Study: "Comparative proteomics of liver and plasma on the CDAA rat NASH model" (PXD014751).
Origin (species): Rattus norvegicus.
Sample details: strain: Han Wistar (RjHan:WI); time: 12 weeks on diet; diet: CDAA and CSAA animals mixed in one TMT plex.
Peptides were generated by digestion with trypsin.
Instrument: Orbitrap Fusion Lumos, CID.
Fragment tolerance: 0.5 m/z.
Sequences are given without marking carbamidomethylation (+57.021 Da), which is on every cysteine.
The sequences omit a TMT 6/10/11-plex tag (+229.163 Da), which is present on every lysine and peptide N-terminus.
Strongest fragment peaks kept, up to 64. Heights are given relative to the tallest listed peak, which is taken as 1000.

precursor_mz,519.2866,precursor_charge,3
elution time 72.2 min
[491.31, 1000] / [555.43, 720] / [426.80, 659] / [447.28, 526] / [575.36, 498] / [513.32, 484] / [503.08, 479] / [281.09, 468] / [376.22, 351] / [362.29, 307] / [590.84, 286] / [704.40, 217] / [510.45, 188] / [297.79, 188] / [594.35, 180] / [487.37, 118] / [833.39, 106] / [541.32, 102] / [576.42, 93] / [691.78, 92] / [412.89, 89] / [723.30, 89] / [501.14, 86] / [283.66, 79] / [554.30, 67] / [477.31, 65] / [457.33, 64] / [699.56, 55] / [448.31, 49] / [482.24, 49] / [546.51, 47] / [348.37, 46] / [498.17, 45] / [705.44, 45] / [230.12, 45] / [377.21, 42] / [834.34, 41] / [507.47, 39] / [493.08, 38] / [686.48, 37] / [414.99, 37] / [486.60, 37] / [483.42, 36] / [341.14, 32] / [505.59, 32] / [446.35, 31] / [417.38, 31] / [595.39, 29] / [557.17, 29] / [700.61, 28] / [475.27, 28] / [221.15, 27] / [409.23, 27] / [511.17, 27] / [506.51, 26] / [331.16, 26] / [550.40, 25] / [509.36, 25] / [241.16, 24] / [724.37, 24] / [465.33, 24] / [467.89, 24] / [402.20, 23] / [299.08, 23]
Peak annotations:
y1+ 376.22
y2+ 447.28
y4+ 575.36
y5+ 704.40
y6+ 833.39
y8++ 550.40
b3+ 457.33
b4+ 594.35
b4++ 297.79
b5+ 723.30
b5++ 362.29
b6++ 426.80
b7++ 491.31
b9++ 555.43
b10++ 590.84
y8-H2O++ 541.32
prec-H2O+++ 513.32
y1+ isotope 377.21
y2+ isotope 448.31
y4+ isotope 576.42
b4+ isotope 595.39
y5+ isotope 705.44
b5+ isotope 724.37
y6+ isotope 834.34
Top hit: GIGHEEEGAAK, probability 0.99
PTMs: only the fixed ones
Theoretical neutral mass: 1554.8408 Da
Error: -1.8 ppm
Intensity explained: 69%
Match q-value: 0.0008
Residues the ladder does not order: G1-G3, G8-A9